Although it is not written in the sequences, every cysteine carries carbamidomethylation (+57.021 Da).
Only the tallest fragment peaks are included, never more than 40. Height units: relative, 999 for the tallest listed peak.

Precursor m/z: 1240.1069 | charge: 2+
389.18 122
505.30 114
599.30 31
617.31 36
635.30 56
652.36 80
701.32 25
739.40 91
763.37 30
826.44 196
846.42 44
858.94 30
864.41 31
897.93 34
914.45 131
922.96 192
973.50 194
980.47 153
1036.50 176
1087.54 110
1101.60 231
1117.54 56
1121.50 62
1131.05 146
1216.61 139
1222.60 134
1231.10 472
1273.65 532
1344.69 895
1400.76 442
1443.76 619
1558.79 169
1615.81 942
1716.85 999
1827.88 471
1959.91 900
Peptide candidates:
1. AFSTLDQTGDVAGDKFSSFSTGLK, confident, 99%
PTMs: none; Formula: C109H167N27O39; Monoisotopic mass: 2478.1914 Da; Backbone bonds with an ion: 17 of 23; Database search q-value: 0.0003; Observed mass: 2478.199 Da; Order not shown by the fragments: A1-F2, T4-L5, S20-K24
Fragment assignments:
| m/z | ion |
|---|---|
| 1716.85 | y17 |
| 1615.81 | y16 |
| 1959.91 | y19 |
| 1344.69 | y13 |
| 1443.76 | y14 |
| 1273.65 | y12 |
| 1231.10 | parent-H2O++ |
| 1827.88 | y18-NH3 |
| 1101.60 | y10 |
| 826.44 | y8 |
| 973.50 | y9 |
| 922.96 | y18++ |
| 1558.79 | y15 |
| 980.47 | y19++ |
| 1131.05 | y22++ |
| 1216.61 | y11 |
| 914.45 | y18-NH3++ |
| 389.18 | b4-H2O |
| 505.30 | y5 |
| 1087.54 | y21++ |
| 739.40 | y7 |
| 652.36 | y6 |
| 635.30 | b6 |
| 846.42 | b8-H2O |
| 864.41 | b8 |
| 763.37 | b7 |
| 858.94 | y17++ |

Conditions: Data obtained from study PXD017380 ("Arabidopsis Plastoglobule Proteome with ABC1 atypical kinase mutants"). Sample from Arabidopsis thaliana. The study asks how loss of ABC1 atypical kinases changes the protein composition of chloroplast plastoglobules and thylakoids in Arabidopsis. Wild type and null mutants abc1k1, abc1k3 and abc1k6 were grown on soil, and plastoglobule and thylakoid proteins were separated on two gels (biological replicates). Each lane was cut into gel slices and analysed by label-free LC-MS/MS. Experimental condition: strain: Col-0; time: 2.5 weeks growth; medium: soil, 16 hour photoperiod. The peptides come from proteins digested with trypsin. What were the spectra measured on? Q Exactive.